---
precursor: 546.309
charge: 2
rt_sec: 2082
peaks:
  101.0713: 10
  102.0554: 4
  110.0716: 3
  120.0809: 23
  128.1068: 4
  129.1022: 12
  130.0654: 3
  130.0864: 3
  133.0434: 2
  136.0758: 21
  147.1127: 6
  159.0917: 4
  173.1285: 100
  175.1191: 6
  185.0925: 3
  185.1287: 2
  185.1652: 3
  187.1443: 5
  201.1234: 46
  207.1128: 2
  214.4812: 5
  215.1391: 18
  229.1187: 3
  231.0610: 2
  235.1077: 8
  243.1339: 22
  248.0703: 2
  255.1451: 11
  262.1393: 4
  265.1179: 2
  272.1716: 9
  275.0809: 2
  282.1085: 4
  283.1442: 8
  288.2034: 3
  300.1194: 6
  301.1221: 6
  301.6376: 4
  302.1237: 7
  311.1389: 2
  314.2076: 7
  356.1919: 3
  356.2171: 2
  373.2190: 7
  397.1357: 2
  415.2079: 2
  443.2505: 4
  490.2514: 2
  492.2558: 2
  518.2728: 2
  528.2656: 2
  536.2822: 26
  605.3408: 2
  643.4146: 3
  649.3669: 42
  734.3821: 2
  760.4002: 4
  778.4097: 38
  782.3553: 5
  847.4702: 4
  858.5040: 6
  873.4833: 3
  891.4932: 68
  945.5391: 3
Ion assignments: y1 +R 175.1191 | y2 +P 272.1716 | y3 +T 373.2190 | y4 +Y 536.2822 | y5 +I 649.3669 | y6 +E 778.4097 | y7 +L 891.4932 | b2 +TV 201.1234 | b3 +L 314.2076 | b4 +E 443.2505 | y2-17 255.1451 | y3-17 356.1919 | y4-18 518.2728 | y6-18 760.4002 | y7-18 873.4833 | a2 173.1285 | internal LE-28 215.1391 | internal LE 243.1339 | internal YT 265.1179 | internal LEI 356.2171 | imm(E) 102.0554 | imm(Y) 136.0758
Peptide: TVLEIYTPR (0.99)
Chemical formula: C50H82N12O15
Theoretical neutral mass: 1090.6023 Da
Cleavages seen: 7 of 8
Neutral mass: 1090.603 Da

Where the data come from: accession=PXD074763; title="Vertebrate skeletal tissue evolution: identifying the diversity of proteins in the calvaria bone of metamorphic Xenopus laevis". The sample analysed here came from Xenopus laevis. Experimental condition: material: calvaria bone (frontoparietal); time: stage NF60 (metamorphic tadpole). Protease: trypsin. Instrument and fragmentation method: Q Exactive HF-X, HCD.